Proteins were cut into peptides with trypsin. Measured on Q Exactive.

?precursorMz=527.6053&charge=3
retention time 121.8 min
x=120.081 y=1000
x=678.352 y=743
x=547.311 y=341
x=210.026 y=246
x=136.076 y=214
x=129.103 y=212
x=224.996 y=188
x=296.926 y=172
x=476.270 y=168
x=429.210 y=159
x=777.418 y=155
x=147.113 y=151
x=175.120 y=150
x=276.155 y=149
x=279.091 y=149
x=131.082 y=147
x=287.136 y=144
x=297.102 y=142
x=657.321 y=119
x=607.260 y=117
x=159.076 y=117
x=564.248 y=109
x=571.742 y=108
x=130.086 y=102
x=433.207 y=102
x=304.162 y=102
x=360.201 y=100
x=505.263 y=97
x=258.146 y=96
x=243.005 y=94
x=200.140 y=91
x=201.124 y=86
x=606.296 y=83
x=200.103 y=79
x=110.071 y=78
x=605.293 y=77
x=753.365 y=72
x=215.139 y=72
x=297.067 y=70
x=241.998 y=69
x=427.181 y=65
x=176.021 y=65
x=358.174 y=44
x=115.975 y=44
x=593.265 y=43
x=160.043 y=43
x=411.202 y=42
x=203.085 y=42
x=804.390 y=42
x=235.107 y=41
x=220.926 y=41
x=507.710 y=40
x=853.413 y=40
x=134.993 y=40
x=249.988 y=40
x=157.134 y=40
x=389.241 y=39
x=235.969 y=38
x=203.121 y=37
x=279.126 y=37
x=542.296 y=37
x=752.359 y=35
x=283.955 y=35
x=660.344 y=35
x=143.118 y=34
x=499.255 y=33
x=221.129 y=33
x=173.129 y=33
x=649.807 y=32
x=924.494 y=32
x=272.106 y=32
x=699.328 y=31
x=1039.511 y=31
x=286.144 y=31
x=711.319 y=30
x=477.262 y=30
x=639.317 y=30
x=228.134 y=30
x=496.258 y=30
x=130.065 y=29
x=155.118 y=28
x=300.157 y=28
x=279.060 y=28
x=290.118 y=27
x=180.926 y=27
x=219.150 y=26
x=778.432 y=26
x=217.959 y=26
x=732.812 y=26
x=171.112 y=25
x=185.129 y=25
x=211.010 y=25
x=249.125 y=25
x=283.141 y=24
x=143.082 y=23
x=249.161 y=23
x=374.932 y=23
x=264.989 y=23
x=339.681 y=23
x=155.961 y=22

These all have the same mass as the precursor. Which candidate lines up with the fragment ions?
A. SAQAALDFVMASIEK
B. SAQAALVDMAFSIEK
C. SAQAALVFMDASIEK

A
b and y ions with a match: 17 for A, 10 for B and 11 for C.

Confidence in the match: 99%
Ions assigned: 120.081: imm(F) | 129.103: y1-H2O+ | 130.086: y1-NH3+ | 131.082: a2+ | 143.082: internal-AA | 147.113: y1+ | 157.134: internal-AL-CO | 159.076: b2+ | 173.129: internal-SI-CO | 185.129: internal-AL | 200.103: internal-AQ | 201.124: internal-SI | 203.085: internal-MA | 258.146: y2-H2O+ | 272.106: internal-MAS-H2O | 276.155: y2+ | 287.136: b3+ | 290.118: internal-MAS | 300.157: internal-ALD | 339.681: y6++ | 358.174: b4+ | 389.241: y3+ | 411.202: b5-H2O+ | 429.210: b5+ | 476.270: y4+ | 542.296: b6+ | 547.311: y5+ | 639.317: b7-H2O+ | 657.321: b7+ | 660.344: y6-H2O+ | 678.352: y6+ | 777.418: y7+ | 804.390: b8+ | 924.494: y8+ | 1039.511: y9+